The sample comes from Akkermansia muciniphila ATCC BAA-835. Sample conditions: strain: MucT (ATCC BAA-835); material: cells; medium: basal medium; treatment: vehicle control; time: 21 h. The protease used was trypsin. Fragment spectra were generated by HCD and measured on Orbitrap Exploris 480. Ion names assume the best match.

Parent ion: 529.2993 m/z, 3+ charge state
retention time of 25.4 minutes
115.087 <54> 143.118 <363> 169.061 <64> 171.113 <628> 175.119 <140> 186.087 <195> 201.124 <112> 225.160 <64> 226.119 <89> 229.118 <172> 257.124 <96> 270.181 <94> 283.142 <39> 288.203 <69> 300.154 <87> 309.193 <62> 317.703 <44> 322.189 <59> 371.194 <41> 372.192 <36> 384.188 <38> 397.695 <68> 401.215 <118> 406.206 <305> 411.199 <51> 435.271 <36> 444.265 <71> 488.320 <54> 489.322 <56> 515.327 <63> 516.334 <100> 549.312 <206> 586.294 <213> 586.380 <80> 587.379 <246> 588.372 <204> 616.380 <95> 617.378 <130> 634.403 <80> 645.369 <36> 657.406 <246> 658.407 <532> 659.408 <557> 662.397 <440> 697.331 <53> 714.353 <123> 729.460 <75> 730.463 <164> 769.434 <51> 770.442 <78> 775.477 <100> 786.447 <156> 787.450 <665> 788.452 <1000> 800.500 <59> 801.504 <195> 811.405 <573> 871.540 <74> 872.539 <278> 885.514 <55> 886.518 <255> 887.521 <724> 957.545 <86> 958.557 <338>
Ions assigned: {"175.12": "y1", "283.14": "internal PQG", "322.19": "b3", "384.19": "y3-NH3", "397.70": "y7-NH3++", "401.22": "y3", "406.21": "y7++", "411.20": "internal PQGQ", "435.27": "b4", "549.31": "b5", "586.29": "y5", "634.40": "a6", "645.37": "b6-NH3", "662.40": "b6", "697.33": "y6-NH3", "714.35": "y6", "775.48": "b7", "811.41": "y7", "872.54": "b8"}
Best match: IAHLNLLPQGQPER
Reliability: almost certain
Close rivals: none in contention
Formula: C70H116N22O20
Theoretical neutral mass: 1584.8736 Da
Mass error: +1.5 ppm
Backbone bonds with an ion: 9 of 13
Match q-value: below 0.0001
Protein: 4Fe-4S ferredoxin iron-sulfur binding domain protein (Amuc_0984, B2UQS8)
Protein positions: 186-199
Another precursor seems to contribute: VAVEAANILR/2 at m/z 528.31, with b2 171.11, b3 270.18, y2 288.20, y4 515.33, y6 657.41, y7 786.45, y8 885.51